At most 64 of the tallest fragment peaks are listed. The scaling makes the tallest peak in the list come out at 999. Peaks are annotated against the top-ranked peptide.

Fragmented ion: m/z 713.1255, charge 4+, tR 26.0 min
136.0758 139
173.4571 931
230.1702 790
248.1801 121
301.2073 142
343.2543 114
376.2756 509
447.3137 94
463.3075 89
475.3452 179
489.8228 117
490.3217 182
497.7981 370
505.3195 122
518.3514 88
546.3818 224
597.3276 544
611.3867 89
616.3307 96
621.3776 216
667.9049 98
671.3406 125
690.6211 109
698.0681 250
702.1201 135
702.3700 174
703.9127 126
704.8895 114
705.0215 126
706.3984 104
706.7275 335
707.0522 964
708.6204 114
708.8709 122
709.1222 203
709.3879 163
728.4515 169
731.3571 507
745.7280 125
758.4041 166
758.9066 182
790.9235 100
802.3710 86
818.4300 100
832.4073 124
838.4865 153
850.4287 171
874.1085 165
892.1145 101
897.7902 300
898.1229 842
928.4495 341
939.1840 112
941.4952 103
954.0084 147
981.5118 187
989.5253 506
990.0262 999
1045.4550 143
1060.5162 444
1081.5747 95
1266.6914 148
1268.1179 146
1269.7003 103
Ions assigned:
376.28 y1
475.35 y2
546.38 y3
838.49 y5
497.80 y6++
597.33 y10+++
707.05 y13+++
850.43 y16+++
301.21 b1
616.33 b3
731.36 b4
832.41 b5
1060.52 b7
709.39 b8++
790.92 b9++
928.45 b11++
671.34 b12+++
708.62 prec-H2O++++
708.87 prec-NH3++++
136.08 Imm-Y
230.17 cleaved tag
709.12 prec-NH3++++ isotope
Call: (tmt)-AWEDTLDK(tmt)YC(cam)DREYAVK(tmt)
Assignment confidence: 0.99
Next best: none
Chemical formula: C119[13C]12H200N27[15N]3O38S; Cleavages seen: 12 of 16; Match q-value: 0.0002; Protein: Extracellular matrix protein 1 (ECM1, Q16610); Residues: 361-377; Residues whose order the peaks leave open: W2-E3, L6-D7, C10-D11, E13-Y14

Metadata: Sample source (organism): Homo sapiens. Conditions of this sample: material: sperm from semen; clinical group: normal. Digestion enzyme: trypsin. Tandem mass spectra were obtained on Orbitrap Fusion by means of HCD fragmentation.